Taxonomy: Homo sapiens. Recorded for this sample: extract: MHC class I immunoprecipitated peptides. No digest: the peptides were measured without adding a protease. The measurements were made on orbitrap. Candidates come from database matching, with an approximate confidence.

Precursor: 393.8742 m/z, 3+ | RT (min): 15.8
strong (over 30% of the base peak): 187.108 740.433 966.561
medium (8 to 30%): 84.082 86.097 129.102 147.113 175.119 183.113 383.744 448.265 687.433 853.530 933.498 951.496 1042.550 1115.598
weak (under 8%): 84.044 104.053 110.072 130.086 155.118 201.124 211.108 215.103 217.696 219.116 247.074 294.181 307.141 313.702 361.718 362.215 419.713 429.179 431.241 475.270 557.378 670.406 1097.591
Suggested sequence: M(ox)VMDKKHFK - very likely
PTMs: oxidation on M1
Formula: C52H86N14O13S2
Cleavages seen: 5 of 8
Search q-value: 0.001
Species: Homo sapiens
Precursor neutral mass: 1178.601 Da
Fragment annotation:
- y1, 147.113
- y2, 294.181
- y3, 431.241
- y5, 687.433
- y7, 933.498
- y1-18, 129.102
- y1-17, 130.086
- y5-17, 670.406
- b2-64, 183.113
- b4-64, 429.179
- a2, 219.116
- Imm-K-17, 84.082
- Imm-M, 104.053
- Imm-H, 110.072